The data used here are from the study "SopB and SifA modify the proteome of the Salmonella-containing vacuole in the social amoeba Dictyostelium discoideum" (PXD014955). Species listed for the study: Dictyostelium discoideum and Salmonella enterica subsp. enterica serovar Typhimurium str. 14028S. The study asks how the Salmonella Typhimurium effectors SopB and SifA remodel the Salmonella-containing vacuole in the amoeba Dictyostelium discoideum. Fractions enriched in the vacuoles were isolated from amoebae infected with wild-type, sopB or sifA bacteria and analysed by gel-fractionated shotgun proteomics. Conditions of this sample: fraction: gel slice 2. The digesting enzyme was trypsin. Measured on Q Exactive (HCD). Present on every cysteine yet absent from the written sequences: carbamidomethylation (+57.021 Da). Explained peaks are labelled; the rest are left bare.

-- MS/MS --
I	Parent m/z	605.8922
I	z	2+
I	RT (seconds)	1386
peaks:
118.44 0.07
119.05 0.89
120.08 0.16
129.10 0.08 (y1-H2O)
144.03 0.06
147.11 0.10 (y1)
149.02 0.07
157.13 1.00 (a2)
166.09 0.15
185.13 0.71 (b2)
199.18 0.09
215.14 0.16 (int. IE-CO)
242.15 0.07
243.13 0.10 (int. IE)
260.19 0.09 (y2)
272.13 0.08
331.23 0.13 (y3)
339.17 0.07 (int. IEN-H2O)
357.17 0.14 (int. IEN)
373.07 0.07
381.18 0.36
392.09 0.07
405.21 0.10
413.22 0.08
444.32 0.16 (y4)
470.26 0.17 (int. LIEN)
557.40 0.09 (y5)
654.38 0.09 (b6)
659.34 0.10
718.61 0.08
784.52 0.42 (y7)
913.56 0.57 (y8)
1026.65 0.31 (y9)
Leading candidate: ALIENLLLALK [confident, 99%]
Formula: C57H103N13O15
Bonds covered: 8 of 10
From protein: Poly [ADP-ribose] polymerase (DDB_G0289141, Q54HY5)
Location: 1787-1797
Protein's organism: Dictyostelium discoideum
Measured neutral mass: 1209.770 Da